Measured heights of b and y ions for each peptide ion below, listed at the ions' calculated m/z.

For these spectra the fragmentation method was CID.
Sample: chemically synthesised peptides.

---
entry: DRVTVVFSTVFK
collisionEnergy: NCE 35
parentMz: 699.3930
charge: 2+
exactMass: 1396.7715
mz: [641.88, 1104.60, 670.39, 294.18, 1251.67, 817.46, 1005.54, 571.32, 728.40, 827.47, 581.33, 409.23, 494.30, 904.49, 1027.58, 1126.65, 393.25, 626.34, 926.53, 272.14, 472.25, 563.83, 371.20, 514.29]
intensity: [1000, 360, 260, 150, 150, 120, 120, 80, 80, 80, 70, 50, 50, 40, 40, 40, 30, 30, 30, 20, 20, 20, 10, 10]
ann: ["y(11)^2+", "b(10)", "b(6)", "y(2)", "b(11)", "b(7)", "b(9)", "b(5)", "y(6)", "y(7)", "y(5)", "b(7)^2+", "y(4)", "b(8)", "y(9)", "y(10)", "y(3)", "b(11)^2+", "y(8)", "b(2)", "b(4)", "y(10)^2+", "b(3)", "y(9)^2+"]

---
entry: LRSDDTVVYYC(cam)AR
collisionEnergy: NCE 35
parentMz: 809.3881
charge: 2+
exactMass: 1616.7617
mz: [1031.50, 587.28, 1146.52, 472.25, 1348.58, 732.31, 831.38, 886.46, 787.39, 1049.53, 930.45, 569.25, 1212.59, 1261.55, 1443.66, 270.19, 752.85, 246.16, 406.19, 573.77, 688.33, 1372.62, 722.33]
intensity: [1000, 890, 330, 280, 180, 170, 150, 150, 110, 110, 100, 90, 70, 50, 50, 40, 30, 20, 20, 20, 20, 20, 10]
ann: ["y(8)", "b(5)", "y(9)", "b(4)", "y(11)", "y(5)", "y(6)", "b(8)", "b(7)", "b(9)", "y(7)", "y(4)", "b(10)", "y(10)", "b(12)", "b(2)", "y(12)^2+", "y(2)", "y(3)", "y(9)^2+", "b(6)", "b(11)", "b(12)^2+"]

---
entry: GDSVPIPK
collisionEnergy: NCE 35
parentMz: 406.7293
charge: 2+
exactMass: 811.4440
mz: [454.30, 640.40, 244.17, 569.29, 359.16, 173.06, 553.37, 320.71, 260.09, 357.25, 378.22, 666.35]
intensity: [1000, 330, 210, 170, 160, 120, 70, 60, 30, 20, 10, 10]
ann: ["y(4)", "y(6)", "y(2)", "b(6)", "b(4)", "b(2)", "y(5)", "y(6)^2+", "b(3)", "y(3)", "y(7)^2+", "b(7)"]

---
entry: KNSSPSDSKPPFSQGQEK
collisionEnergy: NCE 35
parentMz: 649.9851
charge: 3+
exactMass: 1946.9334
mz: [509.25, 910.43, 1017.50, 931.45, 716.32, 616.82, 766.37, 853.41, 920.45, 514.75, 901.42, 803.35, 461.24, 809.89, 676.33, 823.39, 417.21, 573.30, 601.29, 836.90, 1232.63, 243.15, 466.23, 589.29, 636.81, 680.33]
intensity: [1000, 590, 380, 330, 250, 220, 220, 170, 160, 130, 130, 100, 80, 80, 40, 30, 20, 20, 20, 20, 20, 10, 10, 10, 10, 10]
ann: ["y(9)^2+", "y(17)^2+", "y(9)", "b(9)", "b(7)", "y(11)^2+", "y(14)^2+", "y(16)^2+", "y(8)", "b(10)^2+", "b(17)^2+", "b(8)", "y(4)", "y(15)^2+", "y(6)", "y(7)", "b(4)", "y(10)^2+", "b(6)", "b(16)^2+", "y(11)", "b(2)", "b(9)^2+", "y(5)", "b(12)^2+", "b(13)^2+"]

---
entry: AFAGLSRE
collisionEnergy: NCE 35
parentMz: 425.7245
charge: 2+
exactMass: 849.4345
mz: [632.34, 561.30, 219.11, 391.19, 460.26, 290.15, 703.39, 504.28, 316.67, 304.16, 347.17, 390.21, 352.20, 148.06, 547.29]
intensity: [1000, 510, 480, 410, 330, 230, 150, 130, 90, 80, 80, 80, 70, 50, 50]
ann: ["y(6)", "y(5)", "b(2)", "y(3)", "b(5)", "b(3)", "b(7)", "y(4)", "y(6)^2+", "y(2)", "b(4)", "y(7)^2+", "b(7)^2+", "y(1)", "b(6)"]